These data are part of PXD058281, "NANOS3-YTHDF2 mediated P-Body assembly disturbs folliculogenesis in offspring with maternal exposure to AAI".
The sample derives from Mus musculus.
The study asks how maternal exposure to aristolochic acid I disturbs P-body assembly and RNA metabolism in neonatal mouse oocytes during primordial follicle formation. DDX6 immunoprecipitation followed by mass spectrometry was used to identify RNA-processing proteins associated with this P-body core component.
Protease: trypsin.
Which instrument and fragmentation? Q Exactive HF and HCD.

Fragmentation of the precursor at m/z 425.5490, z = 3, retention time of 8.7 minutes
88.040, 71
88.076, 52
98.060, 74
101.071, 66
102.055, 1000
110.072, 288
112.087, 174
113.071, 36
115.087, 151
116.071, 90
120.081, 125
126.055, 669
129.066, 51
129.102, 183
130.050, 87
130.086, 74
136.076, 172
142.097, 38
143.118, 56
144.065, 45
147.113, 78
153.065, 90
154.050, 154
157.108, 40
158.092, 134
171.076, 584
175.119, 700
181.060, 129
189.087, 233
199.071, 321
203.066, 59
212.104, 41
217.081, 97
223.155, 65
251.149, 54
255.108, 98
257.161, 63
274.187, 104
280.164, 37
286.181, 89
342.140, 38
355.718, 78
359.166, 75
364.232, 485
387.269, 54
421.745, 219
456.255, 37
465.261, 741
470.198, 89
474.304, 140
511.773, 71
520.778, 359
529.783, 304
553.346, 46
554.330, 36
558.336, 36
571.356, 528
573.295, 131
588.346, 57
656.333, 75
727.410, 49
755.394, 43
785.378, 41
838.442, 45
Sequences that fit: {"ESESDRPSLVR": "near certain"}
Modifications: none
Chemical formula: C51H87N17O21
Precursor mass error: -0.8 ppm
Intensity explained: 60%
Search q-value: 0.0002
Taxon: Mus musculus
Measured neutral mass: 1273.625 Da
Stretches of unproven order: none
Peaks accounted for:
| m/z | ion |
|---|---|
| 102.055 | a1 |
| 465.261 | y8++ |
| 175.119 | y1 |
| 571.356 | y5 |
| 364.232 | y6++ |
| 520.778 | y9-H2O++ |
| 199.071 | b2-H2O |
| 529.783 | y9++ |
| 189.087 | a2 |
| 421.745 | y7++ |
| 112.087 | Imm-R-NH3 |
| 474.304 | y4 |
| 158.092 | y1-NH3 |
| 573.295 | y10++ |
| 274.187 | y2 |
| 217.081 | b2 |
| 286.181 | y5++ |
| 355.718 | y6-NH3++ |
| 359.166 | internal-SDR |
| 88.040 | Imm-D |
| 257.161 | y2-NH3 |
| 203.066 | internal-SD |
| 387.269 | y3 |
| 553.346 | y5-H2O |
| 157.108 | y1-H2O |
| 456.255 | y8-H2O++ |
| 554.330 | y5-NH3 |